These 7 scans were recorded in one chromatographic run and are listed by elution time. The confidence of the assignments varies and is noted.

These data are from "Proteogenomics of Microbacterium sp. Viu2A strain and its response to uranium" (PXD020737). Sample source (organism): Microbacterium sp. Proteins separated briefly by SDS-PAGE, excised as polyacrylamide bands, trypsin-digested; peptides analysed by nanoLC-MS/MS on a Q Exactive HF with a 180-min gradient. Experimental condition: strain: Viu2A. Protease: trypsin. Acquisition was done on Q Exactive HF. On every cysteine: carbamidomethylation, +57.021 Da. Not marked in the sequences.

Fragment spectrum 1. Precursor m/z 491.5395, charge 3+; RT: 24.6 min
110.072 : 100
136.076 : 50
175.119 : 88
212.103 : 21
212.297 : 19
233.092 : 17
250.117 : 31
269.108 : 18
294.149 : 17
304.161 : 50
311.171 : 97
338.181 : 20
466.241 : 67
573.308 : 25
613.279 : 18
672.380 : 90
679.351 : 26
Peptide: NYMHEGQM[+15.9949]QYR - 0.80 or NYM[+15.9949]HEGQMQYR - 0.05
Too few site-determining ions to place the modification firmly.
Annotation, taking the likeliest candidate: 110.072 (immonium H) | 136.076 (immonium Y) | 175.119 (y1) | 250.117 (a2) | 269.108 (internal MH) | 338.181 (y2) | 466.241 (y3) | 613.279 (y4)

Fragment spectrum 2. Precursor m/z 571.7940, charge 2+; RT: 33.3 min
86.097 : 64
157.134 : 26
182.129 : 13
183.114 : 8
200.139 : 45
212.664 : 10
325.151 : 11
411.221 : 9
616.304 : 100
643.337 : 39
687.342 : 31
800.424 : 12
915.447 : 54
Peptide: QVDLAPGESAR - 0.90
Calculated monoisotopic mass: 1141.5728 Da | Matched intensity: 75% | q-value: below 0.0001
Annotation: 86.097 (immonium L/I) | 200.139 (a2) | 325.151 (b3-H2O) | 616.304 (y6) | 687.342 (y7) | 800.424 (y8) | 915.447 (y9)

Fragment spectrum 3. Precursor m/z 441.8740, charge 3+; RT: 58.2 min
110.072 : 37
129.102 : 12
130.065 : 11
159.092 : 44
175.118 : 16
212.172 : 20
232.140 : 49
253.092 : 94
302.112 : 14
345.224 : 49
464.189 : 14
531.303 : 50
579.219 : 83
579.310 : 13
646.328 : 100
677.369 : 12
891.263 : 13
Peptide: HDPNDVDWLGR - 0.99
Calculated monoisotopic mass: 1322.6004 Da | Matched intensity: 87% | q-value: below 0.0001
Annotation: 110.072 (immonium H) | 159.092 (immonium W) | 175.118 (y1) | 232.140 (y2) | 253.092 (b2) | 302.112 (internal DW) | 345.224 (y3) | 464.189 (b4) | 531.303 (y4) | 579.219 (b5) | 646.328 (y5)

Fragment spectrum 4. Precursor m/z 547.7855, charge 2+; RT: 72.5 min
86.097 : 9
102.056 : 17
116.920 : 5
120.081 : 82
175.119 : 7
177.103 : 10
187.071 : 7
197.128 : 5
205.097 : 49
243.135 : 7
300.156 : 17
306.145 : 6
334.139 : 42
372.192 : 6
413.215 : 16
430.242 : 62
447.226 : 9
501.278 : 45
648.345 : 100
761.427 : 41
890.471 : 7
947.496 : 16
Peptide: FGELFAPGTR - 0.99
Calculated monoisotopic mass: 1093.5556 Da | Matched intensity: 97% | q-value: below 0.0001
Annotation: 86.097 (immonium L/I) | 102.056 (immonium E) | 120.081 (immonium F) | 175.119 (y1) | 177.103 (a2) | 187.071 (internal GE) | 205.097 (b2) | 243.135 (internal EL) | 300.156 (internal GEL) | 306.145 (a3) | 334.139 (b3) | 413.215 (y4-NH3) | 430.242 (y4) | 447.226 (b4) | 501.278 (y5) | 648.345 (y6) | 761.427 (y7) | 890.471 (y8) | 947.496 (y9)

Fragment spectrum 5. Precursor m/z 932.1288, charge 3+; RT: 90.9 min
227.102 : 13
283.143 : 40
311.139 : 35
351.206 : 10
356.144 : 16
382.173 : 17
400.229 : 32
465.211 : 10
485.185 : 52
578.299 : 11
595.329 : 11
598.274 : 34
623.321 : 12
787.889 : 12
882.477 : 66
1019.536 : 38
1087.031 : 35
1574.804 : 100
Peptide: YFAAGLPEEEIPETIDHPQSGLPAGR - 0.90
Calculated monoisotopic mass: 2793.3610 Da | Matched intensity: 86% | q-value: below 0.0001
Annotation: 227.102 (internal PE) | 283.143 (a2) | 311.139 (b2) | 356.144 (internal PEE) | 382.173 (b3) | 400.229 (y4) | 485.185 (internal PEEE) | 598.274 (internal PEEEI) | 623.321 (b6) | 787.889 (y15(2+)) | 882.477 (y9) | 1019.536 (y10) | 1574.804 (y15)

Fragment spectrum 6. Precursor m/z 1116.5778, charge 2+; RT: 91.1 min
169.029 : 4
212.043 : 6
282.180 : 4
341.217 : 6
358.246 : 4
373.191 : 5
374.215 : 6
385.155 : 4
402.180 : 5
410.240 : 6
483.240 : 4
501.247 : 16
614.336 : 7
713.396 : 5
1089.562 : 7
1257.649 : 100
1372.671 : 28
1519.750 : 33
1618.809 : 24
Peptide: VIQCIVFDPAGQTTGSLAGAAR - 0.90
Calculated monoisotopic mass: 2231.1369 Da | Matched intensity: 90% | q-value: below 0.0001
Annotation: 341.217 (b3) | 373.191 (internal CIV) | 374.215 (y4) | 402.180 (internal IQC) | 483.240 (b4-H2O) | 501.247 (b4) | 614.336 (b5) | 713.396 (b6) | 1089.562 (y12) | 1257.649 (y14) | 1372.671 (y15) | 1519.750 (y16) | 1618.809 (y17)

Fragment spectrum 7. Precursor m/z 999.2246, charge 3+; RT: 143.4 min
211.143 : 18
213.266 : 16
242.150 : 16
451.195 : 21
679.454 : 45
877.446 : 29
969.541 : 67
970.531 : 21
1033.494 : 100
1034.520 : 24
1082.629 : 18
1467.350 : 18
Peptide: LGAKPLVIQLPIGAESDFIGVVDLVEM[+15.9949]R - 0.60
Annotation: 242.150 (b3) | 451.195 (y3) | 679.454 (b7) | 877.446 (y7) | 969.541 (y9-CH4SO)